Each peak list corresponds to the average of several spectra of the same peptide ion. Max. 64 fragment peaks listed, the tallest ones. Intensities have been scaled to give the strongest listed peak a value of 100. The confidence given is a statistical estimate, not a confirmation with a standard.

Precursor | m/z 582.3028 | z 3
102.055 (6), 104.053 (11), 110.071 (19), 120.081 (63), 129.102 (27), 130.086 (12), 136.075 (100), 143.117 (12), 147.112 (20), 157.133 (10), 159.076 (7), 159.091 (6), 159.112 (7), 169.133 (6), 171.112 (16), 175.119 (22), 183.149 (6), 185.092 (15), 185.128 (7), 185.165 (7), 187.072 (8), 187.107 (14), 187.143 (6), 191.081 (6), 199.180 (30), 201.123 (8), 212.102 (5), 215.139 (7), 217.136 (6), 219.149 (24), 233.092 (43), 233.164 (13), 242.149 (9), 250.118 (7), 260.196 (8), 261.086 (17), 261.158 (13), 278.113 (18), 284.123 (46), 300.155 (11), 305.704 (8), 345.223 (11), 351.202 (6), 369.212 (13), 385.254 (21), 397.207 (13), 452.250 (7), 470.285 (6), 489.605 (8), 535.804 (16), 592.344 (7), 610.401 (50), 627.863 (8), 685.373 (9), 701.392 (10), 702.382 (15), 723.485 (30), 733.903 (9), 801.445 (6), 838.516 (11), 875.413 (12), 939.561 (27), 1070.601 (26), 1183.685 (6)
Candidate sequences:
  YN(+0.98)PDALMTDLPKPLR | 99%
PTMs: deamidation on N2
Intensity explained: 46%
Protein match: ATP-dependent RNA helicase RhlB (rhlB, P0A8J8)
Taxon: Escherichia coli
Interpreted peaks:
* 175.119 = y1
* 385.254 = y3
* 610.401 = y5
* 305.704 = y5++
* 723.485 = y6
* 838.516 = y7
* 939.561 = y8
* 470.285 = y8++
* 1070.601 = y9
* 535.804 = y9++
* 1183.685 = y10
* 592.344 = y10++
* 627.863 = y11++
* 685.373 = y12++
* 733.903 = y13++
* 489.605 = y13+++
* 261.086 = b2-H2O
* 284.123 = internal PDA
* 300.155 = internal DAL
* 397.207 = internal PDAL
* 104.053 = immonium M
* 136.075 = immonium Y

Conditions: Origin (species): Escherichia coli. Fragmentation | HCD.